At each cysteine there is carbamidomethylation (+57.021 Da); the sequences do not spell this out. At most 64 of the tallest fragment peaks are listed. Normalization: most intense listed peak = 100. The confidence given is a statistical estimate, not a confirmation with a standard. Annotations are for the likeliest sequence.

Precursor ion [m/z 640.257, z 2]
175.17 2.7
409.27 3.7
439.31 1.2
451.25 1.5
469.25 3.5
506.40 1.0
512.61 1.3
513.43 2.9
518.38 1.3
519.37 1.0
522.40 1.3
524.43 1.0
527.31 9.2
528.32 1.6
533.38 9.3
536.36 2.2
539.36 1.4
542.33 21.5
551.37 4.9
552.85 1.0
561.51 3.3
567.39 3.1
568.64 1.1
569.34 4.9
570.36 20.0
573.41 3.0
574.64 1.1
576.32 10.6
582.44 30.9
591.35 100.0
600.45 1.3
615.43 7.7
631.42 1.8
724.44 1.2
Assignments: none made
Peptide: unidentified

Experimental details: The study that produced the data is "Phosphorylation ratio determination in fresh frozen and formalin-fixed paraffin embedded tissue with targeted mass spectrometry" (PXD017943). Source species: Homo sapiens. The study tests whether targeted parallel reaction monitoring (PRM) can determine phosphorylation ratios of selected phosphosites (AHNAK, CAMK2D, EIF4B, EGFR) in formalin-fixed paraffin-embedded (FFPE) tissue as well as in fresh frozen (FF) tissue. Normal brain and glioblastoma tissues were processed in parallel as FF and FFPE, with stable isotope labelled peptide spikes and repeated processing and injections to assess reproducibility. Sample details: material: fresh frozen brain tissue; clinical group: glioblastoma multiforme. These spectra were measured on Orbitrap Fusion Lumos. Fragment masses are of low resolution, good to about 0.5 m/z.